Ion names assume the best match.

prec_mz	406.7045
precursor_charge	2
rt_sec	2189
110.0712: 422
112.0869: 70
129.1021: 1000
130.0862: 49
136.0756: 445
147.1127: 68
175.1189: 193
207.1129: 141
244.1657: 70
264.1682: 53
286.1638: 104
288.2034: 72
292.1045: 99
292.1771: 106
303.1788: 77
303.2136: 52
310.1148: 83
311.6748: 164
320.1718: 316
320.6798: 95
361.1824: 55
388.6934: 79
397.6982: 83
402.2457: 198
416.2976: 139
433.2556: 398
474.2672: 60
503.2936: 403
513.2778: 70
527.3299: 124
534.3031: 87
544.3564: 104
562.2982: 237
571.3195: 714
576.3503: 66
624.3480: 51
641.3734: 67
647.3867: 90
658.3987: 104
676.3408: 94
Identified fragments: [(175.1189, "y1 +R"), (303.1788, "y3 +AG"), (402.2457, "y4 +V"), (503.2936, "y5 +T"), (320.6798, "y6^2+ +H"), (310.1148, "b3 +GDH"), (311.6748, "y6-H2O^2+"), (292.1045, "b3-H2O"), (397.6982, "p-H2O^2+"), (110.0712, "H immonium"), (112.0869, "R-NH3 immonium")]
Proposed sequence: GDHTVAGR (0.99)
Modified residues: none; Elemental formula: C32H53N13O12; Precursor error: +1.0 ppm; Explained intensity: 27%; Bond coverage: 5 of 7; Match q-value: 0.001; Cleavage: one end was not made by the enzyme; Order not fixed by the main ion series: G1-D2, A6-G7

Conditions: The sample under study is from Dehalobacter restrictus. Protease used: trypsin. MS/MS on Orbitrap Exploris 480, fragmentation by HCD.